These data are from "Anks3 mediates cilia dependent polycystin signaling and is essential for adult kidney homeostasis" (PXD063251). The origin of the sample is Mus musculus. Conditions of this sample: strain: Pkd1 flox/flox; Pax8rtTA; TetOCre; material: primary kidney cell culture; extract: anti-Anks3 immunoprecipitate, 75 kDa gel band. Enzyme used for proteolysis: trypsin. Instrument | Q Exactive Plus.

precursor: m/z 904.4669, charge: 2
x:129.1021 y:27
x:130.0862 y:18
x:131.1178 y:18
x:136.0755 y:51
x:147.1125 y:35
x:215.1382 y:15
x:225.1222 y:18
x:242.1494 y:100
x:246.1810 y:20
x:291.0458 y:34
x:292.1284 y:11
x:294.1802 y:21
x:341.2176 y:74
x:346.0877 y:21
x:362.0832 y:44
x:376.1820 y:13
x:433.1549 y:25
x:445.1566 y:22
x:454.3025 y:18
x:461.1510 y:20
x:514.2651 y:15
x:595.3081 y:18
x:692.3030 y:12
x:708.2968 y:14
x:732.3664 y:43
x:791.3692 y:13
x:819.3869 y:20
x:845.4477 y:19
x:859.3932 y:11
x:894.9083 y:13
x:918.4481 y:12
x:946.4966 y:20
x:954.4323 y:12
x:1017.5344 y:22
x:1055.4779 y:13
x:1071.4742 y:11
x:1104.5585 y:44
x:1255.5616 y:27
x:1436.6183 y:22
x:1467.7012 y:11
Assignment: LQVIVC[Trioxidation]SATLHSFDVK, probability 90%
Theoretical neutral mass: 1806.9186 Da; Precursor mass error: +0.4 ppm; Explained intensity: 54%; Cleavages seen: 12 of 15; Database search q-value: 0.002; Protein match: ATP-dependent RNA helicase DDX1 (Ddx1, Q91VR5); Measured neutral mass: 1806.919 Da; Stretches of unproven order: L1-Q2, S12-D14
Annotation: 147.1125 (y1+), 246.1810 (y2+), 595.3081 (y5+), 732.3664 (y6+), 845.4477 (y7+), 946.4966 (y8+), 1017.5344 (y9+), 1104.5585 (y10+), 1255.5616 (y11+), 1467.7012 (y13+), 242.1494 (b2+), 341.2176 (b3+), 454.3025 (b4+), 129.1021 (y1-H2O+), 130.0862 (y1-NH3+), 225.1222 (b2-NH3+), 215.1382 (int(TL))